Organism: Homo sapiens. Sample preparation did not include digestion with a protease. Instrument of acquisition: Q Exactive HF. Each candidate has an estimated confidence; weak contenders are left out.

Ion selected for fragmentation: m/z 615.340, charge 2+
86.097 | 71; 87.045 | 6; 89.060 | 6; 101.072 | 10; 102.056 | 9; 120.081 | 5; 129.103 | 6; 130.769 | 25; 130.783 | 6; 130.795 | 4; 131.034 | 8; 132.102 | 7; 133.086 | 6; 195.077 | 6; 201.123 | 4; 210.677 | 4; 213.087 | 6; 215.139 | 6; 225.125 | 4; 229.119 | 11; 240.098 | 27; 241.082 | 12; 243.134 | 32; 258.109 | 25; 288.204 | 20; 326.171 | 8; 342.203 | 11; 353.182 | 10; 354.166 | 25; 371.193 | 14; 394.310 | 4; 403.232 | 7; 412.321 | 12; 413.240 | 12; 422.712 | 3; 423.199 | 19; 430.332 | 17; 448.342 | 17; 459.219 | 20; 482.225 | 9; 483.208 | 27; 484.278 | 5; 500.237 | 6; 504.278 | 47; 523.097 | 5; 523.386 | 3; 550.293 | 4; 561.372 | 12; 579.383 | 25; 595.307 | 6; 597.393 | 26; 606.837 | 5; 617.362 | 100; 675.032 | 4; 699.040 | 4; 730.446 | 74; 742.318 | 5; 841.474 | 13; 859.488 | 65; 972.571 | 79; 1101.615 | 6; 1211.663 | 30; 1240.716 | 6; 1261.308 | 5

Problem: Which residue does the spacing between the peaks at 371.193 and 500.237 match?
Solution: The separation is 129.044, consistent with glutamate (E) at residue mass 129.043.

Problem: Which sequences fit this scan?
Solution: QELEILTDRL - 99%

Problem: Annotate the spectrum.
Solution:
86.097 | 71 Imm-L/I; 87.045 | 6 unknown; 89.060 | 6 unknown; 101.072 | 10 a1; 102.056 | 9 Imm-E; 120.081 | 5 unknown; 129.103 | 6 unknown; 130.769 | 25 unknown; 130.783 | 6 unknown; 130.795 | 4 unknown; 131.034 | 8 unknown; 132.102 | 7 y1; 133.086 | 6 unknown; 195.077 | 6 unknown; 201.123 | 4 unknown; 210.677 | 4 unknown; 213.087 | 6 unknown; 215.139 | 6 LT internal; 225.125 | 4 EL-H2O internal; 229.119 | 11 unknown; 240.098 | 27 b2-H2O; 241.082 | 12 b2-NH3; 243.134 | 32 EL internal; 258.109 | 25 b2; 288.204 | 20 y2; 326.171 | 8 unknown; 342.203 | 11 unknown; 353.182 | 10 b3-H2O; 354.166 | 25 b3-NH3; 371.193 | 14 b3; 394.310 | 4 unknown; 403.232 | 7 y3; 412.321 | 12 unknown; 413.240 | 12 unknown; 422.712 | 3 unknown; 423.199 | 19 unknown; 430.332 | 17 unknown; 448.342 | 17 unknown; 459.219 | 20 unknown; 482.225 | 9 b4-H2O; 483.208 | 27 b4-NH3; 484.278 | 5 unknown; 500.237 | 6 b4; 504.278 | 47 y4; 523.097 | 5 unknown; 523.386 | 3 unknown; 550.293 | 4 unknown; 561.372 | 12 unknown; 579.383 | 25 unknown; 595.307 | 6 b5-H2O; 597.393 | 26 unknown; 606.837 | 5 unknown; 617.362 | 100 y5; 675.032 | 4 unknown; 699.040 | 4 unknown; 730.446 | 74 y6; 742.318 | 5 unknown; 841.474 | 13 y7-H2O; 859.488 | 65 y7; 972.571 | 79 y8; 1101.615 | 6 y9; 1211.663 | 30 unknown; 1240.716 | 6 unknown; 1261.308 | 5 unknown

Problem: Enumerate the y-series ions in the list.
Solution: y1, y2, y3, y4, y5, y6, y7, y8 and y9.